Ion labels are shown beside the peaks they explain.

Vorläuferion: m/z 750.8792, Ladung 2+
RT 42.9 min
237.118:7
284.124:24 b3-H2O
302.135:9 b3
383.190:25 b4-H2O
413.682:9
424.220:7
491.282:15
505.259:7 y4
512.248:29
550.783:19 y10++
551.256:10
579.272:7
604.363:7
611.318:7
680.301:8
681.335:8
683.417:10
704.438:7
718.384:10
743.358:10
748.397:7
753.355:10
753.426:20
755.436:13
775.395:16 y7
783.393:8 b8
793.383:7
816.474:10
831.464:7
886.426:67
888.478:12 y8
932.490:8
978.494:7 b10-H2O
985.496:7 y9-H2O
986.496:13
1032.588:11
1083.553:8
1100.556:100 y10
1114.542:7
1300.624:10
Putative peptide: DVSVPDIGNVEQTK, fairly confident
Precursor mass error: -1.9 ppm; Backbone bonds with an ion: 6 of 13; Residues the ladder does not order: D1-S3, P5-D6, N9-V10, E11-K14

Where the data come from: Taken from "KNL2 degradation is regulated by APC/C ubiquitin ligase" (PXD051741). Taxonomy: Arabidopsis thaliana. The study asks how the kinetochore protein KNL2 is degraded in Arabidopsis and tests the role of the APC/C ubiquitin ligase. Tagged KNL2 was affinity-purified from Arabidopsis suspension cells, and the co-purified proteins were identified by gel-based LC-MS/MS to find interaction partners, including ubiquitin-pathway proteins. Sample details: extract: IgG bead affinity purification, in-gel tryptic digest. The digesting enzyme was trypsin. Data were collected on maXis.